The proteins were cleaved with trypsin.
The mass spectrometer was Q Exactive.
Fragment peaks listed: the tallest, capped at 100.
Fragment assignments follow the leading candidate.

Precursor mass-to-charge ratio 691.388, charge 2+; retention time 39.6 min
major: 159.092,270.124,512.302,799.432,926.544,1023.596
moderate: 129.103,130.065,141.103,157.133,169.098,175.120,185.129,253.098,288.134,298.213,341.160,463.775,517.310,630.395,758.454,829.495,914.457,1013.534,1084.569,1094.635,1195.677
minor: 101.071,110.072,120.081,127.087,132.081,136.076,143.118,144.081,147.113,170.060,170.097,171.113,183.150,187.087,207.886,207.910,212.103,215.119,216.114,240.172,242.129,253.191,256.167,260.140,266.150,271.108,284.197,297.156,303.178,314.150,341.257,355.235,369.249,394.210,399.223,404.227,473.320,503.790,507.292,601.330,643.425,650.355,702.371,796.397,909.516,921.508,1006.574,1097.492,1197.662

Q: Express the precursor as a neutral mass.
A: 1380.761 Da, which is the difference m/z − 1.00728 multiplied by 2.

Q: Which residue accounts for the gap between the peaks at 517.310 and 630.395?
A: Gap 113.085: leucine or isoleucine (L/I), residue mass 113.084.

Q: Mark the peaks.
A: immonium Q (101.071), int(AP-CO) (141.103), immonium W (159.092), int(AP) (169.098), y1 (175.120), a2 (260.140), int(APP) (266.150), b2-H2O (270.124), b2 (288.134), int(PAQ) (297.156), y2 (303.178), b3-H2O (341.160), int(QLL) (355.235), int(PPAQ) (394.210), y3 (404.227), y8^2 (463.775), y9-NH3^2 (503.790), int(PPAQL) (507.292), y9^2 (512.302), y4 (517.310), y5 (630.395), y6 (758.454), y7 (829.495), y8-NH3 (909.516), y8 (926.544), y9-NH3 (1006.574), y9 (1023.596), y10 (1094.635), y11 (1195.677)

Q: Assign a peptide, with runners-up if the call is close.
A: WTAPPAQLLTQR
Confidence: 0.99

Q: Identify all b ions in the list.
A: b2.